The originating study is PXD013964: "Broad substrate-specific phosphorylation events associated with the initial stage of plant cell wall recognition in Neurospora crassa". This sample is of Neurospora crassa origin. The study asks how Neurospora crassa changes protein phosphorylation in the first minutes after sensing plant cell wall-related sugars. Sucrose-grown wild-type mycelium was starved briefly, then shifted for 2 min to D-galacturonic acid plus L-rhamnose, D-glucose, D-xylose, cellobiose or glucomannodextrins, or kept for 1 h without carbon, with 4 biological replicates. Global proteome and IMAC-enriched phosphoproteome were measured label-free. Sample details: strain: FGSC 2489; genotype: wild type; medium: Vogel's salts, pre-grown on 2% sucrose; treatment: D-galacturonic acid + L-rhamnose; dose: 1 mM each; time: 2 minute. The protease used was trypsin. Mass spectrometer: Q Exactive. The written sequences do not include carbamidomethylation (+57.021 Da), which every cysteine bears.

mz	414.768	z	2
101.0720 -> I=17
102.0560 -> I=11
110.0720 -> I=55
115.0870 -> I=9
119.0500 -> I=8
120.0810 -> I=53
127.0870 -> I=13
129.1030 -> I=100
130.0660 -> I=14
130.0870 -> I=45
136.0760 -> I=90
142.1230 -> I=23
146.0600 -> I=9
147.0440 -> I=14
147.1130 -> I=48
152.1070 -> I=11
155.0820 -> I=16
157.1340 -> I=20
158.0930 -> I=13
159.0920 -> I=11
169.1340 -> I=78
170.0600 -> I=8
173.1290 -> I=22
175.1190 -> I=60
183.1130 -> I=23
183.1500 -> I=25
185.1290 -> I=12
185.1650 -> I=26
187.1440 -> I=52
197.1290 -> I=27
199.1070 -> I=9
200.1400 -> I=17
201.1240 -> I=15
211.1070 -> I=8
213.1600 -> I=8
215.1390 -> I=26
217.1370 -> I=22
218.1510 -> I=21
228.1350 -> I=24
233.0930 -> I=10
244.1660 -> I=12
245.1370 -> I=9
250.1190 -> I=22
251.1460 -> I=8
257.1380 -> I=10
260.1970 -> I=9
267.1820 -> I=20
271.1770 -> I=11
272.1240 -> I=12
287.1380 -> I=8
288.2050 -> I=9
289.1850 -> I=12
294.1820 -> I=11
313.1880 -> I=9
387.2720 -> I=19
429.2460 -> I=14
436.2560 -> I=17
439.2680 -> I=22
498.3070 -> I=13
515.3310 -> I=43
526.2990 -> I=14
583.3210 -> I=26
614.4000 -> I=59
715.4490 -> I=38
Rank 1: LTVQVLR
P(correct): 99%
Mods: none; Elemental formula: C37H69N11O10; Explained intensity: 26%; Bond coverage: 6 of 6; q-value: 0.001; From protein: Nuclear condensin complex subunit 3 (NCU06216, Q7SBA7); Residues: 524-530; Taxon: Neurospora crassa; Measured neutral mass: 827.521 Da
Matched peaks:
y1	175.1190
y2	288.2050
y3	387.2720
y4	515.3310
y5	614.4000
y6	715.4490
b2	215.1390
y1-17	158.0930
y2-17	271.1770
y4-17	498.3070
b2-18	197.1290
a2	187.1440
imm(Q)	101.0720